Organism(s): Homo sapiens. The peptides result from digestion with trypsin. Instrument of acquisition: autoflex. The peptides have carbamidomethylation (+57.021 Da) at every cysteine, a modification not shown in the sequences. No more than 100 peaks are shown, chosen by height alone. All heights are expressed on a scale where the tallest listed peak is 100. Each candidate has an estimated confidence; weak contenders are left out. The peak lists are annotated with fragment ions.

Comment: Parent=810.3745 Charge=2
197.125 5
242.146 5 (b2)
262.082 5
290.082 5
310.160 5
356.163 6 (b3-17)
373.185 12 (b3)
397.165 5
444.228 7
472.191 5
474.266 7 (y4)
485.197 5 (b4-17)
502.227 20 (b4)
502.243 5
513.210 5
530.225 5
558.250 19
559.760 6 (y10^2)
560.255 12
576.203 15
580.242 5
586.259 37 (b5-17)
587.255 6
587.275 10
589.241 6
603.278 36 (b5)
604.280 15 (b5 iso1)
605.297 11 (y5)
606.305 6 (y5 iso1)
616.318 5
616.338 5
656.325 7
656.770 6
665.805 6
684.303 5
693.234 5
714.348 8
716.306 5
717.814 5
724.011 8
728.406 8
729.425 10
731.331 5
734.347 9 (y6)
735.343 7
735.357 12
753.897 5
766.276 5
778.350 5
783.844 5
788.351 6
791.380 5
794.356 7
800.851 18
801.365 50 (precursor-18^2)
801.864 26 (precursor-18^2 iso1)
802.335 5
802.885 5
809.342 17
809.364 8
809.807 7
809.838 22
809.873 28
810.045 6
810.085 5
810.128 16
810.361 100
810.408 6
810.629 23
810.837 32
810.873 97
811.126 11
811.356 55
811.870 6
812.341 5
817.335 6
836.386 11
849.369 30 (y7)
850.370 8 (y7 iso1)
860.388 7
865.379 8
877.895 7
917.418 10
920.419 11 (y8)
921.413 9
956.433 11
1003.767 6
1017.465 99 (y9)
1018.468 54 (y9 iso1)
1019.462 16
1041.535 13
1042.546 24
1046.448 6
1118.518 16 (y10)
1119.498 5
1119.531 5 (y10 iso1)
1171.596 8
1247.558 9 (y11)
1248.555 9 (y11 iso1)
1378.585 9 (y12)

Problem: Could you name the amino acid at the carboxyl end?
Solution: That is arginine (R).

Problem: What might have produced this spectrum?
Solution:
* QLMETPAN(+0.98)EMTPTR - almost certain

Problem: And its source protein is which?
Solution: Cytosol aminopeptidase (LAP3, P28838), residues 201 to 214.